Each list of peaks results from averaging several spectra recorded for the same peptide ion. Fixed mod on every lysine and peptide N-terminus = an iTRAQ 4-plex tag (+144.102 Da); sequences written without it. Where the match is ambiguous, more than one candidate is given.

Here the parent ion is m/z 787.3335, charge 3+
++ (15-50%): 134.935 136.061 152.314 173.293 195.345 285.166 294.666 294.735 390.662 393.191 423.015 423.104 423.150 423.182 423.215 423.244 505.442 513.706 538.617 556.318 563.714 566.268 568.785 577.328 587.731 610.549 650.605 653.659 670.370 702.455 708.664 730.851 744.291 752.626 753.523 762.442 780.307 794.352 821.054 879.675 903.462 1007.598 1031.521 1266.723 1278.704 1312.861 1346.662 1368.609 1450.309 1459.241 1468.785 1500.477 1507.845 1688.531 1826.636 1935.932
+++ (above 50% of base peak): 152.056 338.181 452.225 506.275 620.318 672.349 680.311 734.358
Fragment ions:
y2 338.181
b2 393.191
y3 452.225
b3 506.275
b4-CH4SO 556.318
y4 566.268
b4 620.318
b5-CH4SO 670.370
y5 680.311
b5 734.358
y6 794.352
Peptide: TM(ox)INNNNNNM(ox)NDNNNNYR
Match confidence: 0.99
PTMs: oxidation on M2 and oxidation on M10 | Formula: C87[13C]3H142N33[15N]O37S2 | Cleavages seen: 9 of 17

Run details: The material is from Plasmodium falciparum. Peptides were fragmented with HCD.